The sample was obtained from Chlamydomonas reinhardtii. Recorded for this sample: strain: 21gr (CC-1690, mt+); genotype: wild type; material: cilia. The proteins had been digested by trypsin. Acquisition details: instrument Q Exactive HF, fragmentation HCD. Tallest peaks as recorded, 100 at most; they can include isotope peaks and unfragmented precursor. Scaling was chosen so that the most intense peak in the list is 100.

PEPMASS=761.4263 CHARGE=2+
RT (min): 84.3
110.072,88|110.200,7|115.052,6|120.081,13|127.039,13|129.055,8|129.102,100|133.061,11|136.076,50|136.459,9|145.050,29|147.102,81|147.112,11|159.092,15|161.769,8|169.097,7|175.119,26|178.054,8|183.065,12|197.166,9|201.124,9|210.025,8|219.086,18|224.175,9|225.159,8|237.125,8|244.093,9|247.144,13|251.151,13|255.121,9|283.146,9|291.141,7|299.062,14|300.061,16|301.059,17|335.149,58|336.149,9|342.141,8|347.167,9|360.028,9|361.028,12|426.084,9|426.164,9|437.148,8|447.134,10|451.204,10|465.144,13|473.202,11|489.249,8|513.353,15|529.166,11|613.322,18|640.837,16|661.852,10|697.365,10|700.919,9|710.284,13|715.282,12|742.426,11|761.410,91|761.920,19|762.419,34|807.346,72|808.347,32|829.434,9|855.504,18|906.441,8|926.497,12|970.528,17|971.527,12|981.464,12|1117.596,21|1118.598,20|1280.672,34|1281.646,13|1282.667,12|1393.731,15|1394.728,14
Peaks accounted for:
mz,ion
120.081,imm F
129.102,y1-H2O
136.076,imm Y
147.112,y1
224.175,b2-H2O
225.159,b2-NH3
426.164,internal YFD
513.353,y4
640.837,y10 2+
697.365,y11 2+
742.426,y6
855.504,y7
970.528,y8
971.527,y8 isotope
1117.596,y9
1118.598,y9 isotope
1280.672,y10
1393.731,y11
1394.728,y11 isotope
ID: KLYFDLNDRPLK
Confidence: 0.99
Alternative assignments: none found
Mods: none
Theoretical neutral mass: 1520.8351 Da
Precursor mass error: +1.9 ppm
Explained intensity: 28%
Backbone bonds with an ion: 8 of 11
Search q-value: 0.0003
Protein match: Dynein 14 kDa light chain, flagellar outer arm (Q39591)
Species: Chlamydomonas reinhardtii
Order not fixed by the main ion series: N7-D8, R9-L11